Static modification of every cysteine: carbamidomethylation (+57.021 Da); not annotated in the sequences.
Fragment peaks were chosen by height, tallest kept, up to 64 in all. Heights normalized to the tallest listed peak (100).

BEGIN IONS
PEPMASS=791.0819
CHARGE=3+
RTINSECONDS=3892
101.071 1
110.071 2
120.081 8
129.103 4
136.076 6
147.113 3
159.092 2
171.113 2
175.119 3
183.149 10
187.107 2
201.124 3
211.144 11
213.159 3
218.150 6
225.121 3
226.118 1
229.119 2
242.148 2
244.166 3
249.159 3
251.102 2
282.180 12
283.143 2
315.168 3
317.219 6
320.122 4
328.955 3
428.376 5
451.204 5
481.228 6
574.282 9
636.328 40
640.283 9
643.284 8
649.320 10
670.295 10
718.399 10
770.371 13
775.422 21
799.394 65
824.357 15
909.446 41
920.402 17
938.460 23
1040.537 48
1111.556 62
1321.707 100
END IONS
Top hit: YSVCSAVGILPLALQYGFDVAK (0.90)
Modified residues: only the fixed ones | Precursor error: -2.3 ppm | Backbone bonds with an ion: 10 of 21 | Measured neutral mass: 2370.224 Da | Order not shown by the fragments: Y1-S2, V3-G8, P11-L12, L14-Q15, G17-D19
Peak annotations: y12 = 1321.707 | y7 = 799.394 | y10 = 1111.556 | y9 = 1040.537 | y8-H2O = 909.446 | y6 = 636.328 | b8 = 824.357 | internal PLA = 282.180 | internal LP = 211.144 | internal LP-CO = 183.149 | immonium F = 120.081 | y3 = 317.219 | y2 = 218.150 | immonium Y = 136.076 | y1-H2O = 129.103 | internal GFD = 320.122 | y1 = 147.113 | y2-NH3 = 201.124 | internal LQ = 242.148 | b2 = 251.102 | internal AV = 171.113 | internal SV = 187.107 | immonium Q = 101.071

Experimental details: The sample was prepared from Polytomella sp. SAG 198.80. Proteins were proteolysed with trypsin. The peptides were measured on Q Exactive HF.